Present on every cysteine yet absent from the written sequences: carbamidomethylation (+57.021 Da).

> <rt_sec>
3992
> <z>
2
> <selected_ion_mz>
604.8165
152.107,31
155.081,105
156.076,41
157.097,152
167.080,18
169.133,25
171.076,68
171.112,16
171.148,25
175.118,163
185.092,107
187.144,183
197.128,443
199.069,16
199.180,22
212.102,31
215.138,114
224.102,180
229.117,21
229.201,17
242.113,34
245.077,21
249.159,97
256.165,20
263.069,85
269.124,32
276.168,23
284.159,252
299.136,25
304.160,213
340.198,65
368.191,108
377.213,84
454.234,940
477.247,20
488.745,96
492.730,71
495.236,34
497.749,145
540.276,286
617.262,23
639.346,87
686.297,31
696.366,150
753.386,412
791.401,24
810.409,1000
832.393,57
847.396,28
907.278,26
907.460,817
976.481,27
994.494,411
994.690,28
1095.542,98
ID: LTSPGGGVYTTR (99%)
PTMs: none
Theoretical neutral mass: 1207.6197 Da
Precursor error: -1.0 ppm
Matched intensity: 85%
Bond coverage: 11 of 11
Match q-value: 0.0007
Peptide ends: one end was not made by the enzyme
Peak identities: 155.081 internal PG, 157.097 internal GV, 167.080 internal SP-H2O, 175.118 y1, 185.092 internal SP, 187.144 a2, 197.128 b2-H2O, 212.102 internal PGG, 215.138 b2, 224.102 internal SPG-H2O, 242.113 internal SPG, 269.124 internal PGGG, 276.168 y2, 284.159 b3-H2O, 299.136 internal SPGG, 368.191 y7-H2O²⁺, 377.213 y3, 454.234 y9²⁺, 488.745 y10-H2O²⁺, 497.749 y10²⁺, 540.276 y4, 639.346 y5, 696.366 y6, 753.386 y7, 810.409 y8, 907.460 y9, 976.481 y10-H2O, 994.494 y10, 1095.542 y11

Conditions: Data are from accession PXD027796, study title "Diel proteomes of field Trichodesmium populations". Sample details: organism: Trichodesmium; material: colonies of mixed morphology; setting: open ocean surface, subtropical Atlantic; extract: SDS protein extract, tryptic digest. Proteolysis: trypsin. Measured on Q Exactive HF.